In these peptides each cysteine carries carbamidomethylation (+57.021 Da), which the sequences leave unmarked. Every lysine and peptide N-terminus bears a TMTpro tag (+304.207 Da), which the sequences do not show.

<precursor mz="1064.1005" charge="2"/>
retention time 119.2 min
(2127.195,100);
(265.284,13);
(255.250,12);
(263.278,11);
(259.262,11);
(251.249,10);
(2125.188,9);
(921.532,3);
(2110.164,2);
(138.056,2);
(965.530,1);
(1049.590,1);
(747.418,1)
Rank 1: AELEFAIQPNTTGK (0.90)
Modified residues: only the fixed ones
Precursor error: -0.2 ppm
Backbone bonds with an ion: 4 of 13
Residues the ladder does not order: A1-E4, F5-A6, P9-K14
Labelled peaks:
(2127.195,100) = p;
(265.284,13) = ?;
(255.250,12) = ?;
(263.278,11) = ?;
(259.262,11) = ?;
(251.249,10) = ?;
(2125.188,9) = ?;
(921.532,3) = y6;
(2110.164,2) = ?;
(138.056,2) = ?;
(965.530,1) = b6;
(1049.590,1) = y7;
(747.418,1) = b4

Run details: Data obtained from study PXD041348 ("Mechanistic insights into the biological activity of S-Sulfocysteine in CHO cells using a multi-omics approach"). The biological source of the sample is Cricetulus griseus. Conditions of this sample: run type: fraction series; strain: CHO-K1 GS; material: cells; extract: tryptic peptides, high pH reversed-phase fraction; fraction: fraction 3. Proteins were cut into peptides with trypsin. Tandem mass spectra were obtained on timsTOF Pro.